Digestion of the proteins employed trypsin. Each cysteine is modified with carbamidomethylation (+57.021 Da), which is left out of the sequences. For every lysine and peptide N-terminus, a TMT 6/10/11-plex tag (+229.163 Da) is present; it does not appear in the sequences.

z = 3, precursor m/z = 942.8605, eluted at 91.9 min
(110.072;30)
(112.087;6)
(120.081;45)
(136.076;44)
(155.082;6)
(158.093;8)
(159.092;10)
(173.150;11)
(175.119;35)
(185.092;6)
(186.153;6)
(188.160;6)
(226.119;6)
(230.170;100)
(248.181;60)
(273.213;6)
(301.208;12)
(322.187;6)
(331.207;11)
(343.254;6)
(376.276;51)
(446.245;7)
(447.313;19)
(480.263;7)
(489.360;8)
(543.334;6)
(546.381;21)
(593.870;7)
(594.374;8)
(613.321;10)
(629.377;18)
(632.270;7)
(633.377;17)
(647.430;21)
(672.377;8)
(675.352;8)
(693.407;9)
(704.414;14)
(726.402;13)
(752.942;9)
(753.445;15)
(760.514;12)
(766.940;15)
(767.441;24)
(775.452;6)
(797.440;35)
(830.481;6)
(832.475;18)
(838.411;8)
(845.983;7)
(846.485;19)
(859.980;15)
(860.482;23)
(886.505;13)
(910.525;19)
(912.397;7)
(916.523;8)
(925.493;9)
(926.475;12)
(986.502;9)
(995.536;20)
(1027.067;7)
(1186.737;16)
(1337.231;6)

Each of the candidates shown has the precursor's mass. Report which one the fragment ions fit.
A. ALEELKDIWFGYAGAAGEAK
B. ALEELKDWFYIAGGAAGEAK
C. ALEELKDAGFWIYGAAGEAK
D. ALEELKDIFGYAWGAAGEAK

C fits best. Totals of matched b and y ions: 10 for A, 10 for B, 15 for C and 10 for D.

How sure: 0.99
Annotation:
m/z 376.276: y1 +K
m/z 447.313: y2 +A
m/z 633.377: y4 +GE
m/z 704.414: y5 +A
m/z 775.452: y6 +A
m/z 832.475: y7 +G
m/z 995.536: y8 +Y
m/z 301.208: b1 +A
m/z 543.334: b3 +LE
m/z 672.377: b4 +E
m/z 629.377: b7++ +LKD
m/z 693.407: b9++ +AG
m/z 766.940: b10++ +F
m/z 859.980: b11++ +W
m/z 916.523: b12++ +I
m/z 273.213: a1
m/z 120.081: immonium F
m/z 136.076: immonium Y
m/z 159.092: immonium W
m/z 230.170: cleaved tag
m/z 767.441: b10++ isotope
m/z 860.482: b11++ isotope